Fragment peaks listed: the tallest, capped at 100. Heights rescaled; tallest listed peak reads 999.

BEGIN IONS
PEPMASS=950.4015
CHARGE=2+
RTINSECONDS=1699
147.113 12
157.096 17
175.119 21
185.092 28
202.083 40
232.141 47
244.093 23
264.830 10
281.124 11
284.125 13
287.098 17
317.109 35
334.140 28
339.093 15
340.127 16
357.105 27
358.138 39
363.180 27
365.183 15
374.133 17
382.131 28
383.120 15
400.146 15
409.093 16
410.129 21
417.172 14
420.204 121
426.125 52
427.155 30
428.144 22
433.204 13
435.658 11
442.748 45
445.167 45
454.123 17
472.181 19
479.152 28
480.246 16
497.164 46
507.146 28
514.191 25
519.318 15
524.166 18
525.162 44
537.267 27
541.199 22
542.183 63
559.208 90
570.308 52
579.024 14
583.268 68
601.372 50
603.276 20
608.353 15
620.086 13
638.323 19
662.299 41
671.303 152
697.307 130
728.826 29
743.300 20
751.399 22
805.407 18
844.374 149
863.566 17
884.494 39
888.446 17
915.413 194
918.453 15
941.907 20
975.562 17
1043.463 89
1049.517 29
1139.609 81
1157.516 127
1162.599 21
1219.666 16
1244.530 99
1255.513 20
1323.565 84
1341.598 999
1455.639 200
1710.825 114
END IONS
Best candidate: SNDGANPSNQAFNYGMGR (almost certain, 99%)
Explained intensity: 71% | Bond coverage: 16 of 17 | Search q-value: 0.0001 | Observed mass: 1898.788 Da
Peak assignments:
1341.60  y12
1455.64  y13
915.41  y8
671.30  y12^2
844.37  y7
697.31  y6
1157.52  y10
420.20  y4
1244.53  y11
559.21  b6
1043.46  y9
1323.57  y12-H2O
583.27  y5
542.18  b6-NH3
232.14  y2
445.17  b5
662.30  y12-H2O^2
202.08  b2
358.14  int. NDGA
317.11  b3
427.16  b5-H2O
185.09  int. PS
363.18  y3
357.11  b4-NH3
244.09  int. DGA
541.20  b6-H2O
428.14  b5-NH3
175.12  y1
743.30  b8
941.91  precursor-NH3^2
157.10  int. PS-CO
287.10  int. NDG
374.13  b4
417.17  a5

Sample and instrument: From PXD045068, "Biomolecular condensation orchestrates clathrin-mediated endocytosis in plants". Organism(s): Arabidopsis thaliana. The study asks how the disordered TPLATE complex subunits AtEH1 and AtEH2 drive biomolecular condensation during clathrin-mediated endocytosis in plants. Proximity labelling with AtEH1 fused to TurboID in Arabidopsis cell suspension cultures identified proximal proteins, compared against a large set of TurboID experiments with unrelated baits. Experimental condition: strain: PSB-D; material: cell suspension culture. Cleaved with trypsin. Data acquired on Q Exactive.